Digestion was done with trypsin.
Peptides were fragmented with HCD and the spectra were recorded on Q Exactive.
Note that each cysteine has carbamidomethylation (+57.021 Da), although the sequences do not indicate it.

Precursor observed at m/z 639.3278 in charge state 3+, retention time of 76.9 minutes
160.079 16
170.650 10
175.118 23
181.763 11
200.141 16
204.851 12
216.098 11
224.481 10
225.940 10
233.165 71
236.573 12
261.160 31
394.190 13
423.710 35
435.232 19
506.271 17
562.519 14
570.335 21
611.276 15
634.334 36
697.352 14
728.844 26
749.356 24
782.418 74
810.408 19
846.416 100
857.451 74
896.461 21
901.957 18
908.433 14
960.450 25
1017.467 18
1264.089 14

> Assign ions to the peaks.
y1+ at 175.12; y3+ at 435.23; y4+ at 506.27; y5+ at 634.33; y6+ at 749.36; y7+ at 846.42; y7++ at 423.71; y8+ at 960.45; y13++ at 728.84; y16++ at 901.96; b2+ at 261.16; b8+ at 857.45; y5-CH4SO+ at 570.34; y7-CH4SO+ at 782.42; y8-CH4SO+ at 896.46; b13-NH3++ at 697.35; a2+ at 233.17; internal-PGDQVN at 611.28

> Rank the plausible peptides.
- IFAKPGDQVNPDQAIM(ox)R (99%)

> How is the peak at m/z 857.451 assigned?
m/z 857.451 is b8+: the first 8 residues (IFAKPGDQ), charge 1+.

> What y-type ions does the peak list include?
y1, y3, y4, y5, y6, y7, y8, y13 and y16.

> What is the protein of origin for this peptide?
Pyruvate carboxylase c-terminal domain (pycA, O67484), residues 628 to 644.